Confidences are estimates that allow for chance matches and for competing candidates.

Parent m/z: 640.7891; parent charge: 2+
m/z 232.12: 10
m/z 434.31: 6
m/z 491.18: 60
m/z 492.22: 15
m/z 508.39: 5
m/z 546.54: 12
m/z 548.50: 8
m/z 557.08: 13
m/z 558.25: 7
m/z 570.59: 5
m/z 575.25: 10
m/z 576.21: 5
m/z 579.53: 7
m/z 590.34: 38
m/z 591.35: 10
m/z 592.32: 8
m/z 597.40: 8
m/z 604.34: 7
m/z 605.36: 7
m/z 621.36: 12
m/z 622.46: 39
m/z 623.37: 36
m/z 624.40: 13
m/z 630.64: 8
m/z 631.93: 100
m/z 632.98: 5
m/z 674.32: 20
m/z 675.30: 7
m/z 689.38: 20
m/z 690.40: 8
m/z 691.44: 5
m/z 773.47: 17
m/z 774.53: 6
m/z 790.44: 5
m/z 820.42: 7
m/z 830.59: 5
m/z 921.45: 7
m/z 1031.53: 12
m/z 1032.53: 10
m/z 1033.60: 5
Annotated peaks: 232.12 (y2), 434.31 (y4), 491.18 (y5), 492.22 (y5 M+1), 548.50 (y10 2+), 575.25 (b5-NH3), 576.21 (b5-NH3 M+1), 590.34 (y6), 591.35 (y6 M+1), 631.93 (prec-H2O 2+), 674.32 (b6-NH3), 675.30 (b6-NH3 M+1), 689.38 (y7), 690.40 (y7 M+1), 790.44 (b7), 820.42 (y8), 921.45 (y9), 1031.53 (b10-H2O), 1032.53 (b10-H2O M+1)
Hits:
#1 QGC[+71.0371]TMVVGSDGR (confidence 90%)
Mods: propionamide on C3
Calculated monoisotopic mass: 1279.5649 Da
Mass error: -1.0 ppm
Explained intensity: 61%
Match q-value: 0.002
Source protein: Phosphoglucomutase-like protein 5 (PGM5, Q15124)
Taxon: Homo sapiens

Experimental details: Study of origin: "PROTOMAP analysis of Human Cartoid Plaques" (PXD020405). The sample was prepared from Homo sapiens. Sample conditions: material: carotid atherosclerotic plaque tissue; clinical group: carotid atherosclerosis; method: SDS-PAGE in-gel tryptic digest, label-free LC-MS/MS; fraction: gel band 9. The protease here was trypsin. For these spectra the fragmentation method was CID. Low-resolution MS/MS; allow 0.5 m/z on fragment masses.